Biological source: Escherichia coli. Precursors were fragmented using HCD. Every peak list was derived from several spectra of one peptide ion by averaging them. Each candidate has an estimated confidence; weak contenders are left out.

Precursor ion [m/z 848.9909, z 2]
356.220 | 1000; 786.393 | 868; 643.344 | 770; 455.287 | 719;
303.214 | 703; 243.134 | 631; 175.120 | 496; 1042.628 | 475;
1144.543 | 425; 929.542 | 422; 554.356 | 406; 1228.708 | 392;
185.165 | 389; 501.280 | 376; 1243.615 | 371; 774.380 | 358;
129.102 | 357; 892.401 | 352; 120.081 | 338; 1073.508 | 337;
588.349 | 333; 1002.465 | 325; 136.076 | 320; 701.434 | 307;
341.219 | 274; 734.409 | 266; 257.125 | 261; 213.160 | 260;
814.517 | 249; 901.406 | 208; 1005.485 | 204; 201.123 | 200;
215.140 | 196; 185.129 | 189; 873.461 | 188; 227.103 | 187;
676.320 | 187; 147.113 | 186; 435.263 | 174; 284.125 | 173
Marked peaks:
- y1, 175.120
- y2, 303.214
- y5, 588.349
- y6, 701.434
- y7, 814.517
- y8, 929.542
- y9, 1042.628
- y10, 1228.708
- b2, 213.160
- b3, 341.219
- y12-NH3 2+, 734.409
- a2, 185.165
- internal LDIL, 455.287
Hits: {"LVQQWLDILGIDKR": 0.99}
Modified residues: none; Protein: ABC transporter ATP-binding protein ModF (modF, P31060); Protein positions: 380-393; Organism: Escherichia coli; Residues whose order the peaks leave open: L1-V2, G10-D12